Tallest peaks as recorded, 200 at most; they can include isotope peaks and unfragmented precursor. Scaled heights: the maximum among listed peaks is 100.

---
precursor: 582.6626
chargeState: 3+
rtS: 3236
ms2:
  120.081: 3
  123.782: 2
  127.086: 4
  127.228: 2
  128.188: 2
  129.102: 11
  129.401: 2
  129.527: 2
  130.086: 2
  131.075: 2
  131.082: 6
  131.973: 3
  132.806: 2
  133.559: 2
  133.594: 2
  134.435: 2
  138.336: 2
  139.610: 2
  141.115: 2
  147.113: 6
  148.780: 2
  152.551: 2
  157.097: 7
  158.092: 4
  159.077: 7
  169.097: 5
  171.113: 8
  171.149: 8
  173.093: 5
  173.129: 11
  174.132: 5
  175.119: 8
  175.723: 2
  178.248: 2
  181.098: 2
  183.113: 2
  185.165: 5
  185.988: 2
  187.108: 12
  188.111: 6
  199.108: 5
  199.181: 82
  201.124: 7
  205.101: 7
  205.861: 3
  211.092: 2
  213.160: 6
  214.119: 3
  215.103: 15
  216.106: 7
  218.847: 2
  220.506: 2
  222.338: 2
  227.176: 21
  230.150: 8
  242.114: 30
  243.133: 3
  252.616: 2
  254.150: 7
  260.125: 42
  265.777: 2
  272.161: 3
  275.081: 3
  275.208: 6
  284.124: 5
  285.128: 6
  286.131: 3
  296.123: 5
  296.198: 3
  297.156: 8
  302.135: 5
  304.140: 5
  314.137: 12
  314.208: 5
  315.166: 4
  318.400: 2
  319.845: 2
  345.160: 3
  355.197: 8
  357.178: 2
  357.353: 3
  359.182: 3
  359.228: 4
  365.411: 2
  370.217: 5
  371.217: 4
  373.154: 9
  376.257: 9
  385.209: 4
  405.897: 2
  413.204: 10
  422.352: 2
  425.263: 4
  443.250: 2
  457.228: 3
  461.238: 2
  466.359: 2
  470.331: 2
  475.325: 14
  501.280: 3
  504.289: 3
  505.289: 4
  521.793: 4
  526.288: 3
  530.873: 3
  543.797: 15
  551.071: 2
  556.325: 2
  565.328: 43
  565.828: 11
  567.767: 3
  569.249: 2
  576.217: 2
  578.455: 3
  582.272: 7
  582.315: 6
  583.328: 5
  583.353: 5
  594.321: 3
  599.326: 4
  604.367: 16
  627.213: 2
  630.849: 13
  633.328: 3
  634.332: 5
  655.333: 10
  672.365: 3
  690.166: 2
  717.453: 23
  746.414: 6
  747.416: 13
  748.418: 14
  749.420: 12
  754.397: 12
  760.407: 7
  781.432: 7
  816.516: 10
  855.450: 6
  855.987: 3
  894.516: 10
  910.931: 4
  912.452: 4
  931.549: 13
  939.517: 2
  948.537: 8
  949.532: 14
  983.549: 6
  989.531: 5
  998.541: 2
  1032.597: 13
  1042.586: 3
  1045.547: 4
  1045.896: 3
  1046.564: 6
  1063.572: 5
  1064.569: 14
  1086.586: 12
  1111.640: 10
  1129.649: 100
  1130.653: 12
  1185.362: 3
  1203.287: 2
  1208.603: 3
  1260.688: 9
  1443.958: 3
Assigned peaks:
* 147.113 = y1
* 275.208 = y2
* 376.257 = y3
* 475.325 = y4
* 604.367 = y5
* 717.453 = y6
* 359.228 = y6^2
* 816.516 = y7
* 931.549 = y8
* 1032.597 = y9
* 1129.649 = y10
* 565.328 = y10^2
* 1260.688 = y11
* 630.849 = y11^2
* 760.407 = y14^2
* 227.176 = b2
* 314.208 = b3
* 129.102 = y1-18
* 130.086 = y1-17
* 1111.640 = y10-18
* 556.325 = y10-18^2
* 672.365 = y12-18^2
* 296.198 = b3-18
* 599.326 = b6-18
* 912.452 = b9-18
* 199.181 = a2
* 131.082 = int SA-28
* 159.077 = int SA
* 171.113 = int PT-28
* 173.093 = int AT
* 173.129 = int LS-28
* 181.098 = int PT-18
* 183.113 = int LS-18
* 185.165 = int VL-28
* 187.108 = int DV-28
* 199.108 = int PT
* 201.124 = int LS
* 213.160 = int VL
* 215.103 = int DV
* 230.150 = int TK
* 242.114 = int SAT-18
* 243.133 = int LE
* 254.150 = int LSA-18
* 260.125 = int SAT
* 272.161 = int LSA
* 296.123 = int PTD-18
* 314.137 = int PTD
* 413.204 = int PTDV
* 443.250 = int LEVT
* 457.228 = int DVLE
* 526.288 = int PTDVL
* 655.333 = int PTDVLE
* 565.828 = y10^2 M+1
* 1130.653 = y10 M+1
Proposed sequence: LLSATMPTDVLEVTKK
Assignment confidence: 0.99
Alternatives: -
Calculated mass: 1744.9645 Da; Precursor mass error: +0.9 ppm; Matched intensity: 58%; Source protein: Eukaryotic initiation factor 4A-II (EIF4A2, Q14240); Location: 212-227; Observed mass: 1744.966 Da; Residues whose order the peaks leave open: A4-T5

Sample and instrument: Species sampled: Homo sapiens. Recorded for this sample: clinical group: histologically normal; time: adult; material: CD4+ T cells; extract: basic reversed-phase peptide fractionation; method: basic reversed-phase fractionation, LTQ Orbitrap Elite; fraction: 02. The spectra were recorded with HCD fragmentation.